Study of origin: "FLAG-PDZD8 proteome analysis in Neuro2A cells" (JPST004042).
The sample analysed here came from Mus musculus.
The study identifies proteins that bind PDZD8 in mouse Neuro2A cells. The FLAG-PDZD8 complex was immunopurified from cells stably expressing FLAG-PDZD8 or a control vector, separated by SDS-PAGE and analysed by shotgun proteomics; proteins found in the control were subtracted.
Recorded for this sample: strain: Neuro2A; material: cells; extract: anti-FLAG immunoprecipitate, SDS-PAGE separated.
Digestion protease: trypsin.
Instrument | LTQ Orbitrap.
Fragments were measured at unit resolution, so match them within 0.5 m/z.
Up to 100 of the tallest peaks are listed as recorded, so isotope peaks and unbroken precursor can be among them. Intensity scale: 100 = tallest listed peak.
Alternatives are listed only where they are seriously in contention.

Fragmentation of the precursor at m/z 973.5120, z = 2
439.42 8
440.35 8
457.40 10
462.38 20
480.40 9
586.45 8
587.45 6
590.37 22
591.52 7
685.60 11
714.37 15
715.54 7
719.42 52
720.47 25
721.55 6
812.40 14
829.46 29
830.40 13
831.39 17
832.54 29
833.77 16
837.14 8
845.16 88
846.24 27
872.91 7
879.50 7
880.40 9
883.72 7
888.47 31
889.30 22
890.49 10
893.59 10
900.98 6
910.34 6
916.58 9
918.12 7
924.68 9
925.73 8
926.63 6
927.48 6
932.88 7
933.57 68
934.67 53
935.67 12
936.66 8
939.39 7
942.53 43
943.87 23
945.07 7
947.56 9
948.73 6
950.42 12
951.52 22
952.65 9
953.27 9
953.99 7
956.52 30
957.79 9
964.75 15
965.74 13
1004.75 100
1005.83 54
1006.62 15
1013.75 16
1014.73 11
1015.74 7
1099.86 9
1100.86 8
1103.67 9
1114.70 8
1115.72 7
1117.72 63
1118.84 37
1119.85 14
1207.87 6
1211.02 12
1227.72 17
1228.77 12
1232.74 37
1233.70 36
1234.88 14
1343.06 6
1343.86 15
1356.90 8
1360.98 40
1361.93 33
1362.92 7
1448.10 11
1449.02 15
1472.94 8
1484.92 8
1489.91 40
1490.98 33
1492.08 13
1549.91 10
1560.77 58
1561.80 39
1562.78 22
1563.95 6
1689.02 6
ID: (cam)-LSKAEQDIATLEQSISR (confidence 0.85)
Mods: carbamidomethylation on the N-terminus; Chemical formula: C81H140N24O31; Error: -1.1 ppm; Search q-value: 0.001; Protein match: Leucine-rich repeat flightless-interacting protein 2 (Lrrfip2, Q91WK0); Position in protein: 331-347; Taxon: Mus musculus; Measured neutral mass: 1945.009 Da
Fragment annotation:
y9: 1004.75
y15++: 845.16
y8: 933.57
y10: 1117.72
y14: 1560.77
y9 isotope: 1005.83
y6: 719.42
b8: 942.53
y13: 1489.91
y14 isotope: 1561.80
y10 isotope: 1118.84
y11: 1232.74
y11 isotope: 1233.70
y13 isotope: 1490.98
y16++: 888.47
y7: 832.54
b7: 829.46
y6 isotope: 720.47
y5: 590.37
y4: 462.38
b11: 1227.72
b9: 1013.75
b6: 714.37
p-H2O++: 964.75
b7-NH3: 812.40
b7 isotope: 830.40
b11 isotope: 1228.77
b9 isotope: 1014.73
b4: 457.40
y8-NH3: 916.58
b10: 1114.70
b12: 1356.90
b5: 586.45
b4-NH3: 440.35
b4-H2O: 439.42
b13: 1484.92
b10 isotope: 1115.72
y5 isotope: 591.52
b6 isotope: 715.54
y16-H2O++: 879.50
y15: 1689.02